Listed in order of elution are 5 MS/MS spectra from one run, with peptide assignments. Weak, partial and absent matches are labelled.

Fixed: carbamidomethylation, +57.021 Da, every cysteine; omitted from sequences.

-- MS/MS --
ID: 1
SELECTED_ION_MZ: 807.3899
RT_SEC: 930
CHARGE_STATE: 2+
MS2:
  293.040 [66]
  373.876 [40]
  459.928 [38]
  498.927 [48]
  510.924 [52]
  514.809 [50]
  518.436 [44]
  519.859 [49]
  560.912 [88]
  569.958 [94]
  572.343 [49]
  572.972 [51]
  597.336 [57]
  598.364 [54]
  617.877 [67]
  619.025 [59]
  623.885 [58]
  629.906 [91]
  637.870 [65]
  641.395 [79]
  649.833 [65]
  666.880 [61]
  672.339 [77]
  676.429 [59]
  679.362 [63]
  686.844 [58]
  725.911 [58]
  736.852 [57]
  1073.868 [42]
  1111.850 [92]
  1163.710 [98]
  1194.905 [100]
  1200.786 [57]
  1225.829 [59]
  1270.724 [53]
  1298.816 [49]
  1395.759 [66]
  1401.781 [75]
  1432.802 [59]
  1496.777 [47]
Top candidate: unknown

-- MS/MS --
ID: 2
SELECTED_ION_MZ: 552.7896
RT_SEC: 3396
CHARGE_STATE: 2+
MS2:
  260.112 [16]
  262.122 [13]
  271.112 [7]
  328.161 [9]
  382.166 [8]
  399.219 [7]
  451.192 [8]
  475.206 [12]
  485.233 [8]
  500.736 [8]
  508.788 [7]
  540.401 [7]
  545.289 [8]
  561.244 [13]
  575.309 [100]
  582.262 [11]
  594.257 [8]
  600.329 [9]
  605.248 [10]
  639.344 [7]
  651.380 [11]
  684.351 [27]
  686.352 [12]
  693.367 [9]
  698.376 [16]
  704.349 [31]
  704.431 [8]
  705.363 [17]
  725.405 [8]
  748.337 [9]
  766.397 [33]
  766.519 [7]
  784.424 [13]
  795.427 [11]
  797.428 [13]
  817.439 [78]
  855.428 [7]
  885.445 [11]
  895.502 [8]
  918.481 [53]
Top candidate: WTLEGIETR
Est. probability: 0.75
Close rivals: none
Explained peaks:
575.309  y5
817.439  y7
918.481  y8
704.349  y6
686.352  y6-18

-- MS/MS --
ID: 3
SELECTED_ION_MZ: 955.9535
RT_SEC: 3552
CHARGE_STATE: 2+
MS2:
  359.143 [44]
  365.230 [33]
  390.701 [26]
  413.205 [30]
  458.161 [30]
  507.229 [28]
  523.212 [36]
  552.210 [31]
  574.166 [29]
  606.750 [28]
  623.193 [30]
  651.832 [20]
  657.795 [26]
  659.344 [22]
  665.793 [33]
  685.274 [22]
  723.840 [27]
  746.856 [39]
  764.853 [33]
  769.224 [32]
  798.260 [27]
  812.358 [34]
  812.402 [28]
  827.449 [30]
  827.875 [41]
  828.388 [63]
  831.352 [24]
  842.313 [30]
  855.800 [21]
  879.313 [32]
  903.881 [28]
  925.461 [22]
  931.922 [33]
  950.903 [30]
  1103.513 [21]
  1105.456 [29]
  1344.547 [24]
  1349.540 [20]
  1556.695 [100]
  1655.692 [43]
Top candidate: unidentified

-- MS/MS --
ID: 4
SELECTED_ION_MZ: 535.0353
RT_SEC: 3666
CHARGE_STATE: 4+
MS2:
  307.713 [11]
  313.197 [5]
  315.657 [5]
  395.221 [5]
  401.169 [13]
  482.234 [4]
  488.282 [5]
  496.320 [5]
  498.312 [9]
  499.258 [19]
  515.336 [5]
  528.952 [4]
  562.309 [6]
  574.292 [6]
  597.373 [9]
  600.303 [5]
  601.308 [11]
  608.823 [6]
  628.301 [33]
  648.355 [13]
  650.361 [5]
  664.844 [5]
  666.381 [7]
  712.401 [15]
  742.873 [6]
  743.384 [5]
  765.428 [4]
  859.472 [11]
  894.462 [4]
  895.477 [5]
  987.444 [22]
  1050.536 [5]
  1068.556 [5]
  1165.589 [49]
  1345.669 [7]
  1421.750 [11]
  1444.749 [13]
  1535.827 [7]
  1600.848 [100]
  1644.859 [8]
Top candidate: unidentified

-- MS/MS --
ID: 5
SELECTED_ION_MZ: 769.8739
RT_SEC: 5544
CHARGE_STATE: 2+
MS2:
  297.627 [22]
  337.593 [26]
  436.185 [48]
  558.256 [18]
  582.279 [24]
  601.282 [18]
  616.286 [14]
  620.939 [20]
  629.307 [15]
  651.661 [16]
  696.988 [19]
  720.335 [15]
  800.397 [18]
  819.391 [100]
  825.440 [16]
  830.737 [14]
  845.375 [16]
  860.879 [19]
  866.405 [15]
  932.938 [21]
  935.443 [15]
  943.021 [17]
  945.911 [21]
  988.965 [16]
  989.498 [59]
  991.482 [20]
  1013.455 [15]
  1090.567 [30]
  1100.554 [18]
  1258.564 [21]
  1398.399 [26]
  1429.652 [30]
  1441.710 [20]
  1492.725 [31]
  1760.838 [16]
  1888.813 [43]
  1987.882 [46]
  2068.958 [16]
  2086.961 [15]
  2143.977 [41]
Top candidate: none found

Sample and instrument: Organism(s): Escherichia coli. Tryptic digest of Escherichia coli proteins was fractionated by strong cation exchange (SCX) StageTips and measured on a trapped ion mobility instrument. The data serve to test a model that predicts peptide collision cross section (CCS) values. Sample details: run type: fraction series; extract: tryptic digest, SCX StageTip fractionation; fraction: SCX fraction 1. Digestion: trypsin. The instrument was timsTOF Pro.